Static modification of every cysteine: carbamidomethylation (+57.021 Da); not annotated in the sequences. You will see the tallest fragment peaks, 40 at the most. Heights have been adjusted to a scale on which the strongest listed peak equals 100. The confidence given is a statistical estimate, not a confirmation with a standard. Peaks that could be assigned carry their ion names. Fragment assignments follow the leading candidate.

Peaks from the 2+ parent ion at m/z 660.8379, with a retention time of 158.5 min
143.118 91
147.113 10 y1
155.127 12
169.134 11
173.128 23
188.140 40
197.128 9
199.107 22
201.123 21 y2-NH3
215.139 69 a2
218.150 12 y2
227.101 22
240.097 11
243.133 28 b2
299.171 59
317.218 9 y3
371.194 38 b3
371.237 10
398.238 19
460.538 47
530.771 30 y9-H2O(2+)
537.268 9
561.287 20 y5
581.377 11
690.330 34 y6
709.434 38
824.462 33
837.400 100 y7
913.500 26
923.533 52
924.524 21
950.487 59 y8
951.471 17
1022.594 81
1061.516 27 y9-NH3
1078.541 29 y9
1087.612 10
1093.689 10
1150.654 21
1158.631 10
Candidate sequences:
1. LEQLFQ[Deamidated]DEVAK | firm
Modified residues: deamidation on Q6
Elemental formula: C59H93N13O21
Theoretical neutral mass: 1319.6609 Da
Mass error: +0.3 ppm
Explained intensity: 40%
Measured neutral mass: 1319.661 Da
Order not shown by the fragments: L1-E2, D7-E8

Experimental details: The sample analysed here came from Homo sapiens. Digestion was done with trypsin. Fragmented using HCD.